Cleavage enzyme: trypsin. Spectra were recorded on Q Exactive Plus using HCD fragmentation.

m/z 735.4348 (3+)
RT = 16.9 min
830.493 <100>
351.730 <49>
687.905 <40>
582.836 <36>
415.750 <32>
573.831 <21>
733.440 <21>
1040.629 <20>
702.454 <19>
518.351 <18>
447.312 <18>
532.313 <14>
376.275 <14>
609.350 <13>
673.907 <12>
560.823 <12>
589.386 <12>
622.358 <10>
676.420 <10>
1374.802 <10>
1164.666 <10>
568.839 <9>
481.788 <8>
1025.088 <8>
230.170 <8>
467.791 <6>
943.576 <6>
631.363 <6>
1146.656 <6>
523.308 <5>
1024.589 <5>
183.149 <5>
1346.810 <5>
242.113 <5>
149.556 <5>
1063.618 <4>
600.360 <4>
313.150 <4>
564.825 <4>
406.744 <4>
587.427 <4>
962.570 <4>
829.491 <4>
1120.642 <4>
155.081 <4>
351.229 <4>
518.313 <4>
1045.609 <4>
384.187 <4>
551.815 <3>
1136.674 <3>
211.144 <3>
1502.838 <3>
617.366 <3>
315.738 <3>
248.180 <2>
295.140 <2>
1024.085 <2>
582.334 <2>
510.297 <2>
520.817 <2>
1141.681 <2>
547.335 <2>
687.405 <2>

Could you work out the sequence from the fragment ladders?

A neutral mass of 2203.283 Da follows from the precursor at m/z 735.4348 with charge 3+.

We read the y series from the C-terminus, starting from water plus a proton (19.018):
y1 376.275: +357.257 = K(+229.16)
y2 447.312: +71.037 = A
y3 518.351: +71.039 = A
y4 589.386: +71.035 = A
y5 676.420: +87.034 = S
y6 733.440: +57.020 = G
y7 830.493: +97.053 = P
y8 943.576: +113.083 = L/I
y9 1040.629: +97.053 = P
y10 1141.681: +101.052 = T
y? 1502.838: +361.157 = residues not identified by this step
From the final y ion to the whole peptide (MH+): 701.45 = a gap consistent with D + K(+229.16), after taking off the terminal +229.16

From the N-terminus, the b series, with one proton (1.007) as its origin:
b1 587.427: +586.420 = K(+229.16) with the terminal +229.16
b2 702.454: +115.027 = D
b4 962.570: +260.116 = a gap consistent with L/I + M(+15.99), or P + Y
b5 1063.618: +101.048 = T
b6 1164.666: +101.048 = T
b8 1374.802: +210.136 = a gap consistent with L/I + P

From these steps alone: [TMT6plex]-K[TMT6plex]D{260.116}TTPLPGSAAAK[TMT6plex]. L is written for L/I.

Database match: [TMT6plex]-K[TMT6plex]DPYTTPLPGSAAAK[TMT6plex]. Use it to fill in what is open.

260.116 = PY (calculated 260.116)
Calculated mass 2203.282 Da; observed 2203.283 Da.

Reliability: 99%
Fragment ions: y1 (376.275); y2 (447.312); y3 (518.351); y4 (589.386); y5 (676.420); y6 (733.440); y7 (830.493); y7²⁺ (415.750); y8 (943.576); y9 (1040.629); y9²⁺ (520.817); y10 (1141.681); y13 (1502.838); b1 (587.427); b2 (702.454); b2²⁺ (351.730); b4 (962.570); b4²⁺ (481.788); b5 (1063.618); b5²⁺ (532.313); b6 (1164.666); b6²⁺ (582.836); b7²⁺ (631.363); b8 (1374.802); b8²⁺ (687.905); y7-H2O²⁺ (406.744); b5-H2O (1045.609); b5-H2O²⁺ (523.308); b6-H2O (1146.656); b6-H2O²⁺ (573.831); b7-H2O²⁺ (622.358); a6 (1136.674); a8 (1346.810); PG internal (155.081); PL-CO internal (183.149); PL internal (211.144); PGS internal (242.113); PGSA internal (313.150); PGSAA internal (384.187); tag ion (230.170)